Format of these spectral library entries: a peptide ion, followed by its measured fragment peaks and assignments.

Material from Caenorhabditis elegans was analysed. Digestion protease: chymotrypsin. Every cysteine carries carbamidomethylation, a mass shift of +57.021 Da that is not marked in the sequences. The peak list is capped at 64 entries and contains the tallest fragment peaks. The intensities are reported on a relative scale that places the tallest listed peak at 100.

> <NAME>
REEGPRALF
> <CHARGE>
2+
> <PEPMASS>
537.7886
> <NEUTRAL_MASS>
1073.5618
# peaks
(112.09,4%) "R-NH3 immonium"
(120.08,8%) "F immonium"
(129.10,15%)
(136.08,2%)
(157.11,5%)
(157.13,3%) "AL-CO internal"
(166.09,16%) "y_1"
(185.13,3%) "AL internal"
(196.14,3%)
(199.11,3%)
(199.18,3%)
(214.15,8%)
(222.12,2%)
(224.14,4%)
(227.10,3%)
(237.13,4%)
(239.15,6%)
(269.12,4%) "b_2-NH3"
(279.17,7%) "y_2"
(286.15,6%) "b_2"
(293.11,4%)
(294.16,3%)
(349.19,4%)
(381.68,3%)
(387.20,5%) "a_3"
(398.17,2%) "b_3-NH3"
(415.19,17%) "b_3"
(446.74,3%) "b_8-NH3++"
(472.22,12%) "b_4"
(513.32,3%)
(519.26,3%)
(519.30,3%)
(528.78,5%) "p-H2O++"
(586.30,5%)
(603.36,6%) "y_5"
(642.36,3%)
(660.38,24%) "y_6"
(666.32,2%)
(680.35,2%)
(683.35,4%)
(691.32,4%)
(708.34,31%) "b_6-NH3"
(725.37,29%) "b_6"
(734.36,3%)
(736.38,4%)
(751.39,18%)
(762.35,5%)
(768.41,11%) "a_7"
(771.41,3%) "y_7-H2O"
(779.38,45%) "b_7-NH3"
(789.43,18%) "y_7"
(796.41,12%) "b_7"
(814.42,10%)
(822.45,5%)
(864.47,11%)
(881.50,18%) "a_8"
(892.46,9%) "b_8-NH3"
(900.46,4%) "y_8-H2O"
(909.49,15%) "b_8"
(918.47,16%) "y_8"
(927.50,100%)
(928.46,3%)
(1015.52,17%)
(1057.55,88%)
Match confidence: high, 99%

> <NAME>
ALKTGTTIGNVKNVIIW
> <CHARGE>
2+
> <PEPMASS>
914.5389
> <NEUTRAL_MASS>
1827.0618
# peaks
(157.13,82%) "a_2"
(185.13,55%) "b_2"
(185.17,28%)
(188.07,70%)
(197.17,34%)
(199.18,63%)
(205.10,98%) "y_1"
(214.12,100%)
(226.12,32%)
(242.11,29%)
(242.19,39%)
(243.15,26%)
(260.11,39%)
(271.14,27%) "GNV internal"
(285.16,28%) "IGN internal"
(313.22,45%) "b_3"
(318.18,54%) "y_2"
(325.19,30%)
(327.20,60%) "NVI internal"
(342.21,33%) "NVK internal"
(343.16,36%)
(352.24,27%)
(370.21,29%)
(388.22,32%) "KTGT internal"
(396.26,31%) "b_4-H2O"
(414.27,98%) "b_4"
(455.30,68%) "KNVI internal"
(485.27,41%)
(489.27,27%)
(513.28,37%)
(558.32,44%)
(568.38,39%)
(572.34,35%) "b_6"
(584.35,32%) "b_12-NH3++"
(612.35,68%)
(655.38,26%) "b_7-H2O"
(673.39,32%) "b_7"
(699.41,30%) "b_14++"
(725.43,62%)
(726.38,36%)
(733.94,29%)
(742.46,26%)
(744.39,28%)
(768.46,31%) "b_8-H2O"
(786.47,51%) "b_8"
(826.48,26%)
(838.52,34%)
(854.47,30%)
(872.48,36%)
(885.48,27%)
(957.54,49%) "b_10"
(968.52,29%)
(984.55,29%)
(986.53,37%)
(1056.60,70%) "b_11"
(1073.63,50%)
(1085.59,38%)
(1213.69,38%)
(1280.74,31%) "b_13-H2O"
(1282.72,30%)
(1298.74,39%) "b_13"
(1298.76,27%)
(1369.82,40%) "a_14"
(1397.82,27%) "b_14"
Match confidence: high, 99%